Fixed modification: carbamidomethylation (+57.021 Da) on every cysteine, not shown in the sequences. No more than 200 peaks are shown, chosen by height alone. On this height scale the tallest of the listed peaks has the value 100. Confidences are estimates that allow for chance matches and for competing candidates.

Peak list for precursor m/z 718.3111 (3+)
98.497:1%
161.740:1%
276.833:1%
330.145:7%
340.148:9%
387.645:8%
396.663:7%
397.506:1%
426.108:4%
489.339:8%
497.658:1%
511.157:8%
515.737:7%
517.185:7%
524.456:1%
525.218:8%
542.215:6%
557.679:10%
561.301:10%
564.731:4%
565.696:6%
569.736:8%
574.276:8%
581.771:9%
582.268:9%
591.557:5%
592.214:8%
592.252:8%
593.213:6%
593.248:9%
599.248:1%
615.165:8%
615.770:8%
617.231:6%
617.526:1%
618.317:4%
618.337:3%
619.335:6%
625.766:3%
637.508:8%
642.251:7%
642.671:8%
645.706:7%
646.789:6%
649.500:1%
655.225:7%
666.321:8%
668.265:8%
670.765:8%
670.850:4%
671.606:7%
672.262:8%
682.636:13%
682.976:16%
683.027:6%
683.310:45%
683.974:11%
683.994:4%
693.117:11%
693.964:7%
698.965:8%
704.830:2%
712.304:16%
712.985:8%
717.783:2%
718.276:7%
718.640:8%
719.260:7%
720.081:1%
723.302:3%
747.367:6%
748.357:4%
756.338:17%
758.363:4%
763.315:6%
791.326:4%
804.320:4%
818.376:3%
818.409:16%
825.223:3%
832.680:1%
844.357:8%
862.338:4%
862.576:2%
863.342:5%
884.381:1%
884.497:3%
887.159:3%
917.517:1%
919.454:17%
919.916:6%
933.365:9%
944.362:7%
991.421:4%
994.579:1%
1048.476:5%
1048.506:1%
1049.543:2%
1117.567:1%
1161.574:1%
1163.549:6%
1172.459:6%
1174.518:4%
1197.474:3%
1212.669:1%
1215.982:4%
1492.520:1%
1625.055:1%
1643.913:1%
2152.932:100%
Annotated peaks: 387.645 is b6-17^2+, 515.737 is y9-18^2+, 561.301 is y4, 581.771 is y10^2+, 582.268 is y10^2+ M+1, 618.317 is y5, 668.265 is b11^2+, 712.304 is p-18^3+, 747.367 is y6, 763.315 is a6, 791.326 is b6, 818.409 is y7, 862.338 is b7, 919.454 is y8, 1048.476 is y9, 2152.932 is p
First choice: (carb)-RM(ox)QNDSAENETAEGEEKR - 75%

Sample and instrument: Organism of origin: Mus musculus. Conditions of this sample: material: bone marrow myeloma cells; treatment: immunoprecipitation with anti-YBX1 antibody; extract: YBX1 immunoprecipitate, in-gel trypsin digest. Proteins were cut into peptides with trypsin. Instrument used: Q Exactive HF. Fragmentation used: CID.